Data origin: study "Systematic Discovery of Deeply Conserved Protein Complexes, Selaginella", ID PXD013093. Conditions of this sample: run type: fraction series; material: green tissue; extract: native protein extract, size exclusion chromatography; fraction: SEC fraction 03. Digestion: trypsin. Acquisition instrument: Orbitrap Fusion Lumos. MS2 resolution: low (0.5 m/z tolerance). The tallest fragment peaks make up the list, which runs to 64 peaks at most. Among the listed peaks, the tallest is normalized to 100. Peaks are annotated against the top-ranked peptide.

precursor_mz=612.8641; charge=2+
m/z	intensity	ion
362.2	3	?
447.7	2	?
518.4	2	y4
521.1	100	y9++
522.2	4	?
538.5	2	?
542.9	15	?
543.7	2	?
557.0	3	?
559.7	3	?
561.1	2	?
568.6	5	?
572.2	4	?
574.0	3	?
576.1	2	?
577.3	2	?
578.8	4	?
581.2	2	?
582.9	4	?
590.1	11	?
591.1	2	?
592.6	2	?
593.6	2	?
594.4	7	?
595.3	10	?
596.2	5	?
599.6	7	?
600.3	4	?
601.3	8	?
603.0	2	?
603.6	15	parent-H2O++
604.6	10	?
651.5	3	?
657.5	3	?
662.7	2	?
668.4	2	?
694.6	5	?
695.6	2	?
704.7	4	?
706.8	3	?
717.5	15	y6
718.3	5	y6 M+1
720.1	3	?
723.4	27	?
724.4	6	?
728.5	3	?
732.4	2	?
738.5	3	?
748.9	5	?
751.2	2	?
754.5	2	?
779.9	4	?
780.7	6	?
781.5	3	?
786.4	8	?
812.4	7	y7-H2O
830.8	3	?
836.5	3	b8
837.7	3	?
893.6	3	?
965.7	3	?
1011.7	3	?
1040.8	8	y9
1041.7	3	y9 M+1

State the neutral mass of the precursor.
Take the m/z, subtract 1.00728, multiply what remains by 2, and you get 1223.714 Da.

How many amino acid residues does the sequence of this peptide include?
It has 11 residues.

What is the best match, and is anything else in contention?
IAPLLQAEELK, 0.95